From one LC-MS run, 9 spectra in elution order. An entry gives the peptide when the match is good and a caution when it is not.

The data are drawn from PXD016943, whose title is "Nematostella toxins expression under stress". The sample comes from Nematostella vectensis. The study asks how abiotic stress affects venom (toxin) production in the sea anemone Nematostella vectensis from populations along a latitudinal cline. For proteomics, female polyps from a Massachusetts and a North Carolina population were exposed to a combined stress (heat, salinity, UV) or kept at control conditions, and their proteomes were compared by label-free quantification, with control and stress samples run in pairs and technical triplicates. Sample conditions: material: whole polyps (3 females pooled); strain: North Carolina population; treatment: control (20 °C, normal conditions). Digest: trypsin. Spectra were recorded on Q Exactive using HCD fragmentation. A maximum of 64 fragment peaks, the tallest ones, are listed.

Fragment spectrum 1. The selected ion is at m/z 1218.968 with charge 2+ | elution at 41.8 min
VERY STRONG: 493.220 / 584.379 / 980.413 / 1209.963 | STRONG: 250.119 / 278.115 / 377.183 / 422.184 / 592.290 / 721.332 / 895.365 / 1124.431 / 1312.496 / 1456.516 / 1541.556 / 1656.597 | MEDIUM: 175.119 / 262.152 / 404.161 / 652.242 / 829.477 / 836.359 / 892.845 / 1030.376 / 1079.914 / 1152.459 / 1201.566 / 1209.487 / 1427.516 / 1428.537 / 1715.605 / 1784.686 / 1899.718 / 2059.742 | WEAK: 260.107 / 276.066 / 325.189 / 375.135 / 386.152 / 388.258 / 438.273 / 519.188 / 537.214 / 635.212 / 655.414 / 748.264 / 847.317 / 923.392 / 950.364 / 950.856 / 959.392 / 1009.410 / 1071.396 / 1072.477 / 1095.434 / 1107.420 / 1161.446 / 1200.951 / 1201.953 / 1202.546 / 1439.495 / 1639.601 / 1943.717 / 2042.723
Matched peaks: 175.119 = y1 | 262.152 = y2 | 422.184 = y3 | 493.220 = y4 | 592.290 = y5 | 721.332 = y6 | 836.359 = y7 | 923.392 = y8 | 980.413 = y9 | 1095.434 = y10 | 1152.459 = y11 | 1312.496 = y12 | 1427.516 = y13 | 1541.556 = y14 | 1656.597 = y15 | 1784.686 = y16 | 892.845 = y16 2+ | 1899.718 = y17 | 950.364 = y17 2+ | 2059.742 = y18 | 1030.376 = y18 2+ | 1079.914 = y19 2+ | 1161.446 = y20 2+ | 278.115 = b2 | 377.183 = b3 | 537.214 = b4 | 652.242 = b5 | 895.365 = b7 | 1009.410 = b8 | 1124.431 = b9 | 1456.516 = b12 | 1715.605 = b15 | 1943.717 = b17 | 2042.723 = y18-NH3 | 1071.396 = y19-NH3 2+ | 260.107 = b2-H2O | 635.212 = b5-NH3 | 1439.495 = b12-NH3 | 748.264 = b13-H2O 2+ | 250.119 = a2 | 276.066 = internal C(+57.02)D | 375.135 = internal VC(+57.02)D | 404.161 = internal C(+57.02)DK | 519.188 = internal C(+57.02)DKD
Proposed peptides:
1. NYVC(+57.02)DKDNDC(+57.02)GDGSDEVAC(+57.02)SR picked at isotope +1	very high
Mods: carbamidomethylation on C4, carbamidomethylation on C10 and carbamidomethylation on C19; Calculated monoisotopic mass: 2434.9060 Da; Cleavages seen: 20 of 20; Species: Nematostella vectensis; Measured neutral mass: 2435.921 Da (M+1 peak)

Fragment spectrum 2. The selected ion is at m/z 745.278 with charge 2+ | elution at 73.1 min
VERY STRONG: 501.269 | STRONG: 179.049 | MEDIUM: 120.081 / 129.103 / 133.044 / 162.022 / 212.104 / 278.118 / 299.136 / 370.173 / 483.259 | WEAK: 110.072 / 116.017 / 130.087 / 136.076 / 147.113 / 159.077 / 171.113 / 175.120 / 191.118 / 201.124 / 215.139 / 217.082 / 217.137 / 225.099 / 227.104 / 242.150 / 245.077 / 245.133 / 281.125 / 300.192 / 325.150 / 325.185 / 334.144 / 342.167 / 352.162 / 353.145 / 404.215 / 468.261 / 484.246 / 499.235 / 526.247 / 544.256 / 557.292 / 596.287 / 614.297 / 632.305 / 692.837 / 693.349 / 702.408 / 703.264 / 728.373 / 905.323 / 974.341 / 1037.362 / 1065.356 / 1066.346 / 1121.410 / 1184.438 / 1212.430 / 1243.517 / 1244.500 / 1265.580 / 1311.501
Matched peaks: 179.049 = y1 | 278.118 = y2 | 245.077 = b2 | 703.264 = b6 | 905.323 = b8 | 1065.356 = b9 | 1212.430 = b10 | 1311.501 = b11 | 217.082 = a2 | 1037.362 = a9 | 1184.438 = a10 | 110.072 = imm H | 120.081 = imm F | 133.044 = imm C(cam) | 136.076 = imm Y
Proposed peptides:
1. DEGTYHSDC(+57.02)FVC(+57.02)	very high
Mods: carbamidomethylation on C9 and carbamidomethylation on C12; Calculated monoisotopic mass: 1488.5286 Da; Cleavages seen: 6 of 11; Species: Nematostella vectensis; Measured neutral mass: 1488.541 Da

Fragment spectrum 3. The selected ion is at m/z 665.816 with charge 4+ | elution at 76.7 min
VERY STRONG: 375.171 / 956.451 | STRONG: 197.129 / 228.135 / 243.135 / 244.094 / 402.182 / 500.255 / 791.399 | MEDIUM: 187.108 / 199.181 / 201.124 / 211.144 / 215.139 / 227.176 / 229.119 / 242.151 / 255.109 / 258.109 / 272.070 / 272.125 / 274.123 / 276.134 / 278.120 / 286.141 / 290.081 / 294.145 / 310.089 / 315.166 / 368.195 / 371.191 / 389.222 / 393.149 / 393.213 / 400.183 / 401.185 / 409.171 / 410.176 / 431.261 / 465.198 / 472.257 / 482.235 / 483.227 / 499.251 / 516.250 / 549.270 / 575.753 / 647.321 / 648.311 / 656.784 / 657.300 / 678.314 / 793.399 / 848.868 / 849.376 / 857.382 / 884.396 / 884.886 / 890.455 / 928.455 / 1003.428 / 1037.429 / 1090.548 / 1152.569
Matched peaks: 549.270 = y4 | 678.314 = y5 | 791.399 = y6 | 890.455 = y7 | 243.135 = b2 | 315.166 = b5 2+ | 848.868 = b14 2+ | 884.396 = b15 2+ | 472.257 = y8-H2O 2+ | 215.139 = a2 | 849.376 = b14 2+ isotope
Proposed peptides:
1. IEEKEEDEDVHTQNAVIEC(+57.02)LEK picked at isotope +3	low
2. IEEKEEDEDVHTQN(+0.98)AVIEC(+57.02)LEK picked at isotope +2	very low
3. IEEKEEDEDVHTQ(+0.98)NAVIEC(+57.02)LEK picked at isotope +2	very low
Species: Nematostella vectensis; Measured neutral mass: 2659.235 Da (M+3 peak)

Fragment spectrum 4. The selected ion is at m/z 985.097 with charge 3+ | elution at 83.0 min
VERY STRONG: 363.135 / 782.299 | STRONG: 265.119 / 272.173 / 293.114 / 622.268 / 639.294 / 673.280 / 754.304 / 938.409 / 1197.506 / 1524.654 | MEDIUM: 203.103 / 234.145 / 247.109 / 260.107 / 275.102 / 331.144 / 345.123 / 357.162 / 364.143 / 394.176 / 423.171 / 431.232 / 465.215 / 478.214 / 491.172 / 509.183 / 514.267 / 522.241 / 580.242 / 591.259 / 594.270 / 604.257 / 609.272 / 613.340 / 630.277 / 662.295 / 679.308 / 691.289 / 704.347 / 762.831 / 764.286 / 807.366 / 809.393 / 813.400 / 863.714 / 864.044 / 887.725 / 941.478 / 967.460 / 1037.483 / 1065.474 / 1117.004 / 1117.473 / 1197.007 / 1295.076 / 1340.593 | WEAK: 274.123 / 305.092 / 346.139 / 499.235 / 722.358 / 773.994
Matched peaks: 234.145 = y2 | 394.176 = y3 | 465.215 = y4 | 580.242 = y5 | 679.308 = y6 | 807.366 = y7 | 938.409 = y8 | 1037.483 = y9 | 1197.506 = y10 | 1524.654 = y13 | 762.831 = y13 2+ | 1197.007 = y21 2+ | 1295.076 = y23 2+ | 863.714 = y23 3+ | 293.114 = b2 | 275.102 = b2-H2O | 346.139 = b3-H2O | 265.119 = a2 | 305.092 = internal C(+57.02)GS | 357.162 = internal PVC(+57.02) | 431.232 = internal YAPV | 864.044 = y23 3+ isotope
Proposed peptides:
1. EYAPVC(+57.02)GSDGKTYPTEC(+57.02)VMQVDAC(+57.02)SK picked at isotope +1	very high
Mods: carbamidomethylation on C6, carbamidomethylation on C17 and carbamidomethylation on C24; Calculated monoisotopic mass: 2951.2446 Da; Cleavages seen: 13 of 25; Species: Nematostella vectensis; Measured neutral mass: 2952.269 Da (M+1 peak)

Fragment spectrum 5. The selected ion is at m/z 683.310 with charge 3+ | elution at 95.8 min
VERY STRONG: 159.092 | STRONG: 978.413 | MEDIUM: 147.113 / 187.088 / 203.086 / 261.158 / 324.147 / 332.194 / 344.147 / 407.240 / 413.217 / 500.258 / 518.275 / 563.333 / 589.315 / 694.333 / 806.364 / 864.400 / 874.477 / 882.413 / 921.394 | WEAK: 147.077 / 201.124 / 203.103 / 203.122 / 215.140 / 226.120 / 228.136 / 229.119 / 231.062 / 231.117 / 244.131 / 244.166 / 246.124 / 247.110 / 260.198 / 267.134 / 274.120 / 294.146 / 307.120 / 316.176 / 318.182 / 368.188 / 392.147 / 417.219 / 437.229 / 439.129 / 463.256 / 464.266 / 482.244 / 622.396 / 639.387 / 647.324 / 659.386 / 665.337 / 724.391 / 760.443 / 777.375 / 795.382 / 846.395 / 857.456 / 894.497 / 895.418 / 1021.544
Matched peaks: 147.113 = y1 | 261.158 = y2 | 332.194 = y3 | 518.275 = y4 | 589.315 = y5 | 806.364 = y7 | 921.394 = y8 | 978.413 = y9 | 324.147 = b2 | 437.229 = b3 | 694.333 = b6 | 795.382 = b7 | 882.413 = b8 | 244.131 = y2-NH3 | 777.375 = b7-H2O | 864.400 = b8-H2O | 246.124 = internal SW-CO | 274.120 = internal SW | 159.092 = imm W
Proposed peptides:
1. WHLEGATSWGDGC(+57.02)AWANK picked at isotope +2	very high
Mods: carbamidomethylation on C13; Calculated monoisotopic mass: 2044.8850 Da; Cleavages seen: 13 of 17; Species: Nematostella vectensis; Measured neutral mass: 2046.908 Da (M+2 peak)

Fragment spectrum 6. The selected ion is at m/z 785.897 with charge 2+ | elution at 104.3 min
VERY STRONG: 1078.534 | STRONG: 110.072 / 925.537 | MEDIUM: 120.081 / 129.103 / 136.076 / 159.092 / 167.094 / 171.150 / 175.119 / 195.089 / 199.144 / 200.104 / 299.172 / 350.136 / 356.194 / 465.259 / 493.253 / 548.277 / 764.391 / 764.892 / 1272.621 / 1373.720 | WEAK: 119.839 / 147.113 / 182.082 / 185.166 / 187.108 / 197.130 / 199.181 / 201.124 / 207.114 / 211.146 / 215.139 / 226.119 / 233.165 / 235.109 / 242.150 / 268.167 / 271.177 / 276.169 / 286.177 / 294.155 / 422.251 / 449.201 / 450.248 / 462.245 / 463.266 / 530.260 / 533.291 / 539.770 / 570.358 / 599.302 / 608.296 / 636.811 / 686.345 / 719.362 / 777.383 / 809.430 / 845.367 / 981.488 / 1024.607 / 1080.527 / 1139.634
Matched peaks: 175.119 = y1 | 276.169 = y2 | 462.245 = y3 | 809.430 = y6 | 981.488 = y8 | 1078.534 = y9 | 539.770 = y9 2+ | 608.296 = y10 2+ | 1272.621 = y11 | 636.811 = y11 2+ | 686.345 = y12 2+ | 200.104 = b2 | 299.172 = b3 | 356.194 = b4 | 493.253 = b5 | 271.177 = a3 | 465.259 = a5 | 777.383 = precursor-NH3 2+ | 167.094 = internal GH-CO | 171.150 = internal VV-CO | 195.089 = internal GH | 199.144 = internal VV | 201.124 = internal TV | 294.155 = internal VGH | 110.072 = imm H | 120.081 = imm F | 159.092 = imm W
Proposed peptides:
1. (+43.01)-GVVGHPGDFTVWTR	high
Mods: carbamylation on the N-terminus; Calculated monoisotopic mass: 1569.7688 Da; Cleavages seen: 9 of 13; Species: Nematostella vectensis; Measured neutral mass: 1569.779 Da

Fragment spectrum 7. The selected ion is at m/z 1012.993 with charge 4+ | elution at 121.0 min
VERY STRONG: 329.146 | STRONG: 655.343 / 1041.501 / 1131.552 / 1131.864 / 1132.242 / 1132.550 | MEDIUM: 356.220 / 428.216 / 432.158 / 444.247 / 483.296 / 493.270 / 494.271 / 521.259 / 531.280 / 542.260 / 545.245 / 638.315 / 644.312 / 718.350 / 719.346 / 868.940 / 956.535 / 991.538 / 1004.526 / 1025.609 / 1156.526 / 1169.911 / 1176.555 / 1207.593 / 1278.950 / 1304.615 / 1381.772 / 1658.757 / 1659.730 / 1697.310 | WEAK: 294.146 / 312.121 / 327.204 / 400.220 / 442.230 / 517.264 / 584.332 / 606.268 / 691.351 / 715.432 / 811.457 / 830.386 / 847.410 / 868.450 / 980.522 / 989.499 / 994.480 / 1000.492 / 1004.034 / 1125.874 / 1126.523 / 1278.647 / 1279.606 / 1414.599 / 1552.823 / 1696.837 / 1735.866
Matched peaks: 444.247 = y4 | 531.280 = y5 | 1041.501 = y9 | 521.259 = y9 2+ | 1156.526 = y10 | 1658.757 = y14 | 329.146 = b3 | 428.216 = b4 | 542.260 = b5 | 655.343 = b6 | 980.522 = b17 2+ | 312.121 = b3-NH3 | 638.315 = b6-NH3 | 400.220 = a4 | 327.204 = internal VNI | 442.230 = internal DVNI
Proposed peptides:
1. NVDVNIPVYVLHRDPDLWENPEEFDPEHFSPEAK picked at isotope +2	low
2. NVDVNIPVYVLHRDPDLWEN(+0.98)PEEFDPEHFSPEAK picked at isotope +1	low
Species: Nematostella vectensis; Measured neutral mass: 4047.943 Da (M+2 peak)

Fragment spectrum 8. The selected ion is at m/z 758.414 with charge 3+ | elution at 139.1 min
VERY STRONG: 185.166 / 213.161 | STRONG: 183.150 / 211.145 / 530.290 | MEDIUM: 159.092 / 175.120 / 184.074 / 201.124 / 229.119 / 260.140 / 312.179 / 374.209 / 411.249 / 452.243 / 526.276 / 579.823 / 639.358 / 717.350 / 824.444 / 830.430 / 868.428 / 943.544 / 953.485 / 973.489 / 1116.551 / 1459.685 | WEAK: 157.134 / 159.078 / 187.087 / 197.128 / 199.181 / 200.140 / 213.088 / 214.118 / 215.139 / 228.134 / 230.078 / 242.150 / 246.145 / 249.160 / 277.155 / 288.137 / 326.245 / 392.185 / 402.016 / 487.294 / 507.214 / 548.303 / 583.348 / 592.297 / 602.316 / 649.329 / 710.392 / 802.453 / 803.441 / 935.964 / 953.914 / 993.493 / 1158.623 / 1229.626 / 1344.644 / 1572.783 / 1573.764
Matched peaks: 175.120 = y1 | 312.179 = y2 | 411.249 = y3 | 526.276 = y4 | 639.358 = y5 | 710.392 = y6 | 824.444 = y7 | 953.485 = y8 | 1116.551 = y9 | 1229.626 = y10 | 1344.644 = y11 | 1459.685 = y12 | 1572.783 = y13 | 868.428 = y14 2+ | 973.489 = y16 2+ | 649.329 = y16 3+ | 213.161 = b2 | 326.245 = b3 | 185.166 = a2 | 183.150 = internal LP-CO | 201.124 = internal LD-CO | 211.145 = internal LP | 229.119 = internal LD | 249.160 = internal IY-CO | 277.155 = internal IY | 374.209 = internal PIY | 392.185 = internal YLD | 487.294 = internal LPIY | 507.214 = internal YLDD | 602.316 = internal PIYLD | 717.350 = internal PIYLDD
Proposed peptides:
1. VILPIYLDDLYENALDVHR picked at isotope +2	very high
Mods: none; Calculated monoisotopic mass: 2270.1947 Da; Cleavages seen: 16 of 18; Species: Nematostella vectensis; Measured neutral mass: 2272.220 Da (M+2 peak)

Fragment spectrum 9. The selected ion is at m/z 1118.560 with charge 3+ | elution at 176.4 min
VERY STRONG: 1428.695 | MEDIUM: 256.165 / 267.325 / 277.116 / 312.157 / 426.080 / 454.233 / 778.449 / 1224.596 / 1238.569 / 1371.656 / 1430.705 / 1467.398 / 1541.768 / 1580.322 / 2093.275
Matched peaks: 778.449 = y6 | 1224.596 = y10 | 1371.656 = y11 | 1428.695 = y12 | 1541.768 = y13 | 312.157 = internal PVD
Proposed peptides:
1. VAPVDPNKDWSANLATMLGFEDAMFTELLR picked at isotope +2	low
2. VAPVDPN(+0.98)KDWSANLATMLGFEDAMFTELLR picked at isotope +1	very low
3. VAPVDPNKDWSAN(+0.98)LATMLGFEDAMFTELLR picked at isotope +1	very low
Measured neutral mass: 3352.658 Da (M+2 peak)